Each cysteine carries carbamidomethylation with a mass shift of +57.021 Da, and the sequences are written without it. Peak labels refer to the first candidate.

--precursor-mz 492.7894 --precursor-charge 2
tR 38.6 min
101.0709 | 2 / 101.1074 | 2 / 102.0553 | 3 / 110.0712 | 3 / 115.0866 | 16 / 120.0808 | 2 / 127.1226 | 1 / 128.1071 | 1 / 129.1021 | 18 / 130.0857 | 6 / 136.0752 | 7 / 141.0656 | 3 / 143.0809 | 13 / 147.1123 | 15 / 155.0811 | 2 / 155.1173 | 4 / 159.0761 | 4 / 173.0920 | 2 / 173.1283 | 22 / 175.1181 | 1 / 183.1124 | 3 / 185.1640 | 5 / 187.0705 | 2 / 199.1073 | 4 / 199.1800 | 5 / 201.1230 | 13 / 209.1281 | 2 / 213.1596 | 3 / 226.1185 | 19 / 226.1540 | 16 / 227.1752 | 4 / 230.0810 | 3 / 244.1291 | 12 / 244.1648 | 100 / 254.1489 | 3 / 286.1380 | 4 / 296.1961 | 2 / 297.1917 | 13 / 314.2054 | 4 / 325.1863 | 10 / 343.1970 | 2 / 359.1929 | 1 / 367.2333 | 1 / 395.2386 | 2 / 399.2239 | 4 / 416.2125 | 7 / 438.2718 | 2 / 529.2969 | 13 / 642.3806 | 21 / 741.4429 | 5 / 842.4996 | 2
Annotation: 147.1123 [y1+], 244.1648 [y2+], 359.1929 [y3+], 416.2125 [y4+], 529.2969 [y5+], 642.3806 [y6+], 741.4429 [y7+], 842.4996 [y8+], 143.0809 [b2+], 244.1291 [b3+], 343.1970 [b4+], 129.1021 [y1-H2O+], 130.0857 [y1-NH3+], 226.1540 [y2-H2O+], 226.1185 [b3-H2O+], 325.1863 [b4-H2O+], 438.2718 [b5-H2O+], 115.0866 [a2+], 155.0811 [internal AT-H2O], 173.0920 [internal AT], 173.1283 [internal TV-CO], 183.1124 [internal TV-H2O], 185.1640 [internal VI-CO], 199.1800 [internal IL-CO], 201.1230 [internal TV], 213.1596 [internal VI], 227.1752 [internal IL], 286.1380 [internal LGD], 296.1961 [internal TVI-H2O], 314.2054 [internal TVI], 399.2239 [internal ILGD], 101.1074 [Imm-K]
Best candidate: AATVILGDPK (0.99)
PTMs: none; Formula: C44H77N11O14; Precursor error: -0.9 ppm; Share of listed intensity explained: 85%; Cleavages seen: 8 of 9; Observed mass: 983.564 Da; Residues the ladder does not order: none

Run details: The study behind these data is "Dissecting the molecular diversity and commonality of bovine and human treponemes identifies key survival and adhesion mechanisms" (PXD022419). The sample: material: cell pellet. Peptides were generated by digestion with trypsin. Data were collected on Q Exactive.